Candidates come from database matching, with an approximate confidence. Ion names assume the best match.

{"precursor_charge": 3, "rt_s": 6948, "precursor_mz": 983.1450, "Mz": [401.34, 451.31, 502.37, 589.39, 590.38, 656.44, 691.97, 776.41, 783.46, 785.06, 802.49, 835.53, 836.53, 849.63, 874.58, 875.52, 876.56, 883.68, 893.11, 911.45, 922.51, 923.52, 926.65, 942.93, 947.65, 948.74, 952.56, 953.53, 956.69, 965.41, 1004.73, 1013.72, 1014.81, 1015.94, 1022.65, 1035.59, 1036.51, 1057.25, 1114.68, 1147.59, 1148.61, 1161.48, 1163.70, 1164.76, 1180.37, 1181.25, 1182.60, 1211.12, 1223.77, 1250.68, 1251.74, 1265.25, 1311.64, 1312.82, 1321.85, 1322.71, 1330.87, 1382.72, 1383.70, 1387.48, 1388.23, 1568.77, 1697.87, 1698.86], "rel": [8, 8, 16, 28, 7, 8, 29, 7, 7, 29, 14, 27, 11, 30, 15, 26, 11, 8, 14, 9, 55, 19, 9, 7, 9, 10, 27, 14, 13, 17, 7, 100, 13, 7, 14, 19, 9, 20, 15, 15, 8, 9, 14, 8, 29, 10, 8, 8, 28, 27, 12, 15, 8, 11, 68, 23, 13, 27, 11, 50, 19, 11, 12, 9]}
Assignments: 401.34 (y(3)); 502.37 (y(4)); 589.39 (y(5)); 590.38 (y(5) M+1); 656.44 (b(8) 2+); 776.41 (b(4)); 783.46 (y(13) 2+); 785.06 (b(10) 2+); 835.53 (y(7)); 836.53 (y(7) M+1); 849.63 (b(11) 2+); 874.58 (y(15)-H2O 2+); 875.52 (b(5)); 876.56 (b(5) M+1); 883.68 (y(15) 2+); 893.11 (b(12) 2+); 922.51 (y(8)); 923.52 (y(8) M+1); 1013.72 (b(14) 2+); 1022.65 (b(6)); 1035.59 (y(9)); 1036.51 (y(9) M+1); 1057.25 (b(15) 2+); 1114.68 (b(16) 2+); 1163.70 (y(10)); 1164.76 (y(10) M+1); 1180.37 (b(17) 2+); 1182.60 (b(7)); 1223.77 (b(18) 2+); 1250.68 (y(11)); 1251.74 (y(11) M+1); 1265.25 (b(19)-H2O 2+); 1311.64 (b(8)); 1321.85 (b(20)-H2O 2+); 1330.87 (b(20) 2+); 1382.72 (b(9)); 1383.70 (b(9) M+1); 1387.48 (b(21) 2+); 1568.77 (b(10)); 1697.87 (b(11)); 1698.86 (b(11) M+1)
Potential peptides:
1) (tmtpro)-ENLDVFC(cam)EAWESQISDMSTLLR, very high, 99%
Mods: a TMTpro tag on the N-terminus and carbamidomethylation on C7
Chemical formula: C121[13C]7H200N30[15N]2O43S2
Precursor mass error: +2.3 ppm
Backbone bonds with an ion: 18 of 21
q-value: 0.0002
Species: Homo sapiens
Observed mass: 2946.413 Da
Residues the ladder does not order: E1-D4

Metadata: The sample was obtained from Homo sapiens. Recorded for this sample: material: retina (macular punch inferior to fovea); mixed in multiplex: post-mortem interval 12 h and 18 h, 7 donors; fraction: high pH fraction 29% acetonitrile. Protease: trypsin. Note that the data were acquired on Orbitrap Eclipse with CID fragmentation. Low-resolution MS/MS; allow 0.5 m/z on fragment masses.